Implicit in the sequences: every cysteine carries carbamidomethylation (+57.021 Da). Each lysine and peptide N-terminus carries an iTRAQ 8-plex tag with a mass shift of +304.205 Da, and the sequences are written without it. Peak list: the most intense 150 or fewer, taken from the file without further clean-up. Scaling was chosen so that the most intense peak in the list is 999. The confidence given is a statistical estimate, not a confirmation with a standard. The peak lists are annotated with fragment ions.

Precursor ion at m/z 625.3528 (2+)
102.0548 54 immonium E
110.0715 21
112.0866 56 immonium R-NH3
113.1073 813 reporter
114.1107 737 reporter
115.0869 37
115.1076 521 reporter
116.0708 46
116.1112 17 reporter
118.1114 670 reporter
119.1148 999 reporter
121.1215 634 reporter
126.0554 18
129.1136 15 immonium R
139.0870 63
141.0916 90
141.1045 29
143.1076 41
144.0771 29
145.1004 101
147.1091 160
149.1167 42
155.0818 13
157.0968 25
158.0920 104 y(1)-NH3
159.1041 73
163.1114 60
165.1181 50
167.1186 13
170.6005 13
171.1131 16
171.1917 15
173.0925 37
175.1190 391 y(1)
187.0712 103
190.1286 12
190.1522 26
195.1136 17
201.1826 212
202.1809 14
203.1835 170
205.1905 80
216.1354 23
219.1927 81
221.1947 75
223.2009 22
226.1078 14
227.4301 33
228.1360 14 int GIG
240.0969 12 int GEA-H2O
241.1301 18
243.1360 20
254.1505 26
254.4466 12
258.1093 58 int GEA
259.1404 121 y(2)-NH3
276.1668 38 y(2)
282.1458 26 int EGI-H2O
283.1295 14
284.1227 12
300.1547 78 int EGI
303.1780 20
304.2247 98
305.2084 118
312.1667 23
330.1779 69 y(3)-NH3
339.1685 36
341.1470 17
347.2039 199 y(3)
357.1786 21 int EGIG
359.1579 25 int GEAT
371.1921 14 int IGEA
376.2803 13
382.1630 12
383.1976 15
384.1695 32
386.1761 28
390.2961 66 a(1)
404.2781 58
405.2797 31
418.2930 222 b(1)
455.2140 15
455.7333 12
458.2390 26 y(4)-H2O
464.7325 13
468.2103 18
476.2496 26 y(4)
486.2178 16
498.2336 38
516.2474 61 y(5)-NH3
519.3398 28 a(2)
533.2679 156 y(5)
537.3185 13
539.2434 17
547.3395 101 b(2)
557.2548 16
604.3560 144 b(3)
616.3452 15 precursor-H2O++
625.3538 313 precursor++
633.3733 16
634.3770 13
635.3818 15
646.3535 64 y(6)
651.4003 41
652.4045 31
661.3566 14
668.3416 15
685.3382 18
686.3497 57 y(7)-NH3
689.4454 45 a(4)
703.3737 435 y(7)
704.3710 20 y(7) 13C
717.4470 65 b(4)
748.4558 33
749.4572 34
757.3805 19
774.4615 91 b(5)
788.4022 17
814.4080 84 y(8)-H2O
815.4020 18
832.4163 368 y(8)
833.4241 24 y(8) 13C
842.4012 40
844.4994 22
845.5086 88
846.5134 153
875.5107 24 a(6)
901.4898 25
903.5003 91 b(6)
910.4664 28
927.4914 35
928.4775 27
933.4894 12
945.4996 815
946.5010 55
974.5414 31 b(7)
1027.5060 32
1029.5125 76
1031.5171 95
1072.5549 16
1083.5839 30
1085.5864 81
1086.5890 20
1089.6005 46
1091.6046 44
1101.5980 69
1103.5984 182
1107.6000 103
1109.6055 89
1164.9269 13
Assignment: LEGIGEATR
Reliability: 0.99
Calculated monoisotopic mass: 1248.6981 Da
Precursor error: -5.6 ppm
From protein: NADPH:adrenodoxin oxidoreductase, mitochondrial (FDXR, A0A452EV68)
Residues: 334-342
Organism: Capra hircus

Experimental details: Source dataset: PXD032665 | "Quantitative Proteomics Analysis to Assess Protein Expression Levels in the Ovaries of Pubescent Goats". Taxonomy: Capra hircus. Conditions of this sample: strain: Anhui white goat; material: ovary; itraq mix: prepubertal and pubertal ovaries. Cleaved with trypsin. Data acquired on Q Exactive HF.